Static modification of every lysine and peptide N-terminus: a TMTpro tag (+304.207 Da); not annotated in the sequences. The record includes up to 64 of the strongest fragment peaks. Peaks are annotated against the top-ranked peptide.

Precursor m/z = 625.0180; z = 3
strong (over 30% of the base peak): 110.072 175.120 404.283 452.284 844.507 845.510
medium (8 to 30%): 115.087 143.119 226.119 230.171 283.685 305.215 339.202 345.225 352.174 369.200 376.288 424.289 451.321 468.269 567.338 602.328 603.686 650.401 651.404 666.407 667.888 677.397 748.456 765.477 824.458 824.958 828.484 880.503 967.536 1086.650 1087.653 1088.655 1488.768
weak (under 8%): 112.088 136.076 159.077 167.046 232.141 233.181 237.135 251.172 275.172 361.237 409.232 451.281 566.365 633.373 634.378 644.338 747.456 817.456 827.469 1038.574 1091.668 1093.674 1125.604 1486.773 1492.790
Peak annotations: 175.120 [y1] | 232.141 [y2] | 369.200 [y3] | 468.269 [y4] | 567.338 [y5] | 666.407 [y6] | 765.477 [y7] | 880.503 [y8] | 967.536 [y9] | 1038.574 [y10] | 1125.604 [y11] | 452.284 [b1] | 677.397 [b3] | 352.174 [y3-17] | 748.456 [y7-17] | 817.456 [b5-18] | 424.289 [a1] | 110.072 [immonium H] | 112.088 [immonium R-17] | 305.215 [intact tag]
Proposed peptide: FPQASASDVVVVHGR
P(correct): 0.99
Modified residues: only the fixed ones | Monoisotopic mass: 1872.0178 Da | Explained intensity: 43% | Bond coverage: 13 of 14 | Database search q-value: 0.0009 | From protein: 3-ketoacyl-CoA thiolase A, peroxisomal (Acaa1a, Q921H8) | Observed mass: 1872.032 Da | Residues the ladder does not order: P2-Q3

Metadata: Organism: Mus musculus. The study examines how protein solubility changes in mouse liver with age, profiling soluble and insoluble (insolubilome) protein fractions. Liver tissue fractions from mice of different ages were TMT 18-plex labelled, pooled and fractionated, so each run holds all conditions. Sample conditions: run type: fraction series; material: liver; fraction: 40. Protein cleavage by trypsin. Spectra were recorded on Orbitrap Exploris 480 using HCD fragmentation.